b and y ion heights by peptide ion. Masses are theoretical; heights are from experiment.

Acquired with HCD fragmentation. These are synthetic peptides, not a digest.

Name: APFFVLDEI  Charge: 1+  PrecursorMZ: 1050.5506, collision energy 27
169.097 110 [b2+]
261.145 20 [y2+]
316.166 320 [b3+]
376.171 40 [y3+]
463.234 700 [b4+]
489.255 50 [y4+]
562.302 1000 [b5+]
588.324 40 [y5+]
675.386 460 [b6+]
735.392 50 [y6+]
790.413 450 [b7+]
882.461 10 [y7+]
919.456 350 [b8+]
979.513 40 [y8+]

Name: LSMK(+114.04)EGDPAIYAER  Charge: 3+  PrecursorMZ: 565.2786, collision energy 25
175.119 50 [y1+]
201.123 130 [b2+]
269.635 70 [y4++]
304.162 60 [y2+]
326.177 80 [y5++]
375.199 220 [y3+]
410.222 480 [y7++]
438.200 70 [b7++]
486.726 30 [b8++]
522.245 140 [b9++]
538.262 1000 [y4+]
574.302 50 [b4+]
578.787 50 [b10++]
651.346 650 [y5+]
681.836 80 [y11++]
703.344 60 [b5+]
722.383 180 [y6+]
747.356 110 [y12++]
760.366 20 [b6+]
790.872 110 [y13++]
819.436 260 [y7+]
875.393 300 [b7+]
991.484 40 [y9+]
1043.483 390 [b9+]
1120.527 50 [y10+]
1156.567 70 [b10+]

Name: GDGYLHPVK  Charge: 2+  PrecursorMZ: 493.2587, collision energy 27
147.113 310 [y1+]
173.056 290 [b2+]
230.077 120 [b3+]
246.181 50 [y2+]
297.192 20 [y5++]
343.234 1000 [y3+]
378.724 100 [y6++]
393.140 120 [b4+]
407.235 860 [y7++]
464.748 300 [y8++]
480.293 430 [y4+]
506.225 40 [b5+]
593.377 650 [y5+]
643.283 400 [b6+]
740.336 30 [b7+]
756.440 170 [y6+]
813.462 540 [y7+]
839.405 160 [b8+]

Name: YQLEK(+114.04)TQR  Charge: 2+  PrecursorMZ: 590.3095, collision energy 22
175.119 50 [y1+]
292.129 630 [b2+]
303.178 50 [y2+]
404.225 100 [y3+]
405.213 140 [b3+]
444.749 90 [y6++]
508.778 100 [y7++]
534.256 60 [b4+]
646.363 160 [y4+]
775.406 320 [y5+]
776.394 130 [b5+]
877.441 30 [b6+]
888.490 1000 [y6+]
1005.500 40 [b7+]

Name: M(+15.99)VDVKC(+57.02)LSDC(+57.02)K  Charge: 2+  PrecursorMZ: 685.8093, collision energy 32
147.113 210 [y1+]
247.111 300 [b2+]
307.143 1000 [y2+]
362.138 410 [b3+]
422.170 110 [y3+]
455.710 40 [y7++]
461.206 110 [b4+]
505.244 150 [y8++]
509.202 250 [y4+]
562.757 90 [y9++]
612.292 70 [y10++]
622.286 150 [y5+]
749.332 50 [b6+]
782.317 500 [y6+]
862.416 50 [b7+]
910.412 420 [y7+]
1009.481 250 [y8+]
1064.475 220 [b9+]
1124.507 460 [y9+]
1223.576 50 [y10+]

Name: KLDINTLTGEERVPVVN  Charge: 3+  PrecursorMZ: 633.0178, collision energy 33
133.061 951 [y1+]
232.129 171 [y2+]
242.186 85 [b2+]
343.198 61 [b6++]
357.213 110 [b3+]
428.250 73 [y4+]
450.263 85 [b8++]
470.297 85 [b4+]
584.340 98 [b5+]
685.388 329 [b6+]
685.867 451 [b12++]
735.402 573 [b13++]
783.928 195 [b14++]
798.472 134 [b7+]
812.462 37 [y7+]
833.462 1000 [b15++]
882.996 256 [b16++]
899.520 49 [b8+]
956.541 37 [b9+]
998.527 61 [y9+]
1099.574 73 [y10+]

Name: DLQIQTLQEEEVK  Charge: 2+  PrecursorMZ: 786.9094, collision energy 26
147.113 100 [y1+]
229.118 350 [b2+]
246.181 90 [y2+]
357.177 1000 [b3+]
375.224 60 [y3+]
470.261 230 [b4+]
504.266 100 [y4+]
598.320 40 [b5+]
608.825 30 [y10++]
633.309 160 [y5+]
672.854 80 [y11++]
699.367 70 [b6+]
761.368 300 [y6+]
812.451 30 [b7+]
874.452 290 [y7+]
940.510 20 [b8+]
975.499 720 [y8+]
1069.552 30 [b9+]
1103.558 970 [y9+]
1216.642 710 [y10+]
1344.701 70 [y11+]

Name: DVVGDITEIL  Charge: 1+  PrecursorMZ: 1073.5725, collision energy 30
215.103 540 [b2+]
245.186 190 [y2+]
314.171 620 [b3+]
371.193 280 [b4+]
486.219 1000 [b5+]
599.304 410 [b6+]
700.351 250 [b7+]
829.394 270 [b8+]

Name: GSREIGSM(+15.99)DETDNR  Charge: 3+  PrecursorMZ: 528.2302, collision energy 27
145.061 20 [b2+]
175.119 40 [y1+]
253.122 30 [y4++]
289.162 460 [y2+]
301.162 30 [b3+]
317.643 10 [y5++]
344.175 40 [b7++]
375.157 30 [y6++]
404.189 260 [y3+]
417.692 120 [b8++]
430.204 90 [b4+]
448.674 210 [y7++]
475.206 250 [b9++]
492.190 80 [y8++]
505.237 1000 [y4+]
520.701 50 [y9++]
539.727 100 [b10++]
543.289 420 [b5+]
577.243 20 [y10++]
590.251 30 [b11++]
600.310 340 [b6+]
634.279 350 [y5+]
687.342 370 [b7+]
719.815 20 [y12++]
749.306 800 [y6+]
834.377 130 [b8+]
896.341 40 [y7+]
949.404 90 [b9+]
1040.395 10 [y9+]
1078.447 20 [b10+]

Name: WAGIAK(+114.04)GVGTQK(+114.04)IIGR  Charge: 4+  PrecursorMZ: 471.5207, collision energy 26
175.119 100 [y1+]
232.140 500 [y2+]
258.124 270 [b2+]
315.145 130 [b3+]
345.224 1000 [y3+]
350.727 220 [y5++]
371.206 80 [b6++]
414.756 120 [y6++]
428.229 100 [b4+]
458.309 690 [y4+]
462.272 140 [y11+++]
465.280 200 [y7++]
475.925 40 [b12+++]
485.951 180 [y12+++]
493.791 520 [y8++]
499.266 230 [b5+]
523.646 120 [y13+++]
542.653 200 [y14+++]
543.325 270 [y9++]
566.332 360 [y15+++]
570.321 50 [b15+++]
571.836 820 [y10++]
692.905 190 [y11++]
700.446 230 [y5+]
713.383 60 [b12++]
728.423 380 [y12++]
741.404 100 [b6+]
798.426 100 [b7+]
813.476 80 [y14++]
828.505 120 [y6+]
986.574 80 [y8+]